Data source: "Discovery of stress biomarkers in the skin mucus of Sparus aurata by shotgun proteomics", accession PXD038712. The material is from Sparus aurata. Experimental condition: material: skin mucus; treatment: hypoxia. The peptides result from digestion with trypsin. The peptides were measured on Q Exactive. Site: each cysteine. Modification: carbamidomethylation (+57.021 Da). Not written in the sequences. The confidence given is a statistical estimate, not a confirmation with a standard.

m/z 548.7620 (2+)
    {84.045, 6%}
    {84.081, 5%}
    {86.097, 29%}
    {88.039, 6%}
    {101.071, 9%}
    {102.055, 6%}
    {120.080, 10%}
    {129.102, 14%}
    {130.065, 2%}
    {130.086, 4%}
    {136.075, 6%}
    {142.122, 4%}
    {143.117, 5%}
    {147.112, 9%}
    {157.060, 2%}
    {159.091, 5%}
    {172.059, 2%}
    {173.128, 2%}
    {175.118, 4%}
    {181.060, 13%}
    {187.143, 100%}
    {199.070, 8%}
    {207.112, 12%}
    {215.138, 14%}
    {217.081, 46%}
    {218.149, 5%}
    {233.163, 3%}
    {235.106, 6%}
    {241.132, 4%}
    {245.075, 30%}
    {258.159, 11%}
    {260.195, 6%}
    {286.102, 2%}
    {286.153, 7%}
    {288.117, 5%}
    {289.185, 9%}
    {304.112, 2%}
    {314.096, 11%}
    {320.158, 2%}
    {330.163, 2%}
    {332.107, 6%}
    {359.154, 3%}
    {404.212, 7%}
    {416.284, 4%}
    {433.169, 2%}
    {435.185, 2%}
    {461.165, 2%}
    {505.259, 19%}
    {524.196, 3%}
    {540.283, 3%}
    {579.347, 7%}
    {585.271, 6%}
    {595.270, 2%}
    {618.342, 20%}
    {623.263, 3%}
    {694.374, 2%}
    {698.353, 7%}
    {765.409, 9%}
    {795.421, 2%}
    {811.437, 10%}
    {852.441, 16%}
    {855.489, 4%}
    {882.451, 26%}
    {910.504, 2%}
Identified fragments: 84.045 = E-18 immonium; 84.081 = K-17 immonium; 86.097 = L/I immonium; 88.039 = a1; 102.055 = E immonium; 120.080 = F immonium; 129.102 = y1-18; 130.086 = y1-17; 147.112 = y1; 207.112 = internal SF-28; 217.081 = a2; 218.149 = y2; 235.106 = internal SF; 245.075 = b2; 288.117 = internal TDA; 289.185 = y3; 304.112 = a3; 314.096 = b3-18; 330.163 = internal ITD; 332.107 = b3; 359.154 = internal TDAA; 404.212 = y4; 461.165 = b4-18; 505.259 = y5; 618.342 = y6; 765.409 = y7; 852.441 = y8
Interpretation: DESFITDAAK (99%)
Calculated mass: 1095.5084 Da | Explained intensity: 50% | Protein match: Ubiquitin carboxyl-terminal hydrolase (UCHL1, A0A671YXK2) | Position in protein: 188-197 | Taxon: Sparus aurata | Neutral mass: 1095.509 Da | Residues the ladder does not order: D1-E2
Further peaks fit a co-eluting peptide: TISTDYGVLK (2+), giving 215.138 = b2; 260.195 = y2; 416.284 = y4; 579.347 = y5; 694.374 = y6; 795.421 = y7; 882.451 = y8